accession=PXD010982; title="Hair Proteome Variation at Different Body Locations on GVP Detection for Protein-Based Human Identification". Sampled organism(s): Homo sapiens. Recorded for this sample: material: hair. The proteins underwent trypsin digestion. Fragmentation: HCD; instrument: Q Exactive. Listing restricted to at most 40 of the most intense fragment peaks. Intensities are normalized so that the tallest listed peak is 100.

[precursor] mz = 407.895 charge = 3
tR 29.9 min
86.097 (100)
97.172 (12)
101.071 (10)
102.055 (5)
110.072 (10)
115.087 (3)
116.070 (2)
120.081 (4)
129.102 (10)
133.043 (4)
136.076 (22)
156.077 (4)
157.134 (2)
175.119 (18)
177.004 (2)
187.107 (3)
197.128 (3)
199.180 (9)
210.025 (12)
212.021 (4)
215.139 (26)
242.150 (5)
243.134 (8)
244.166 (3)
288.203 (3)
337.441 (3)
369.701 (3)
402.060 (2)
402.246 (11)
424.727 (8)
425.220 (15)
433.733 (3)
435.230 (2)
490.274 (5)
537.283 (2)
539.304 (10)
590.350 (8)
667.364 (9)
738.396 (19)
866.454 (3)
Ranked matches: {"IELQAQHNLR": "high"}
Formula: C52H88N18O16
Monoisotopic mass: 1220.6626 Da
Bonds covered: 8 of 9
Neutral mass: 1220.663 Da
Specificity: one end was not made by the enzyme
Fragment assignments:
- Imm-L/I, 86.097
- Imm-Q, 101.071
- Imm-E, 102.055
- Imm-H, 110.072
- y1, 175.119
- a2, 215.139
- int(LQ), 242.150
- b2, 243.134
- y2, 288.203
- y6(2+), 369.701
- y3, 402.246
- y7-17(2+), 425.220
- y7(2+), 433.733
- y8(2+), 490.274
- y4, 539.304
- y5, 667.364
- y6, 738.396
- y7, 866.454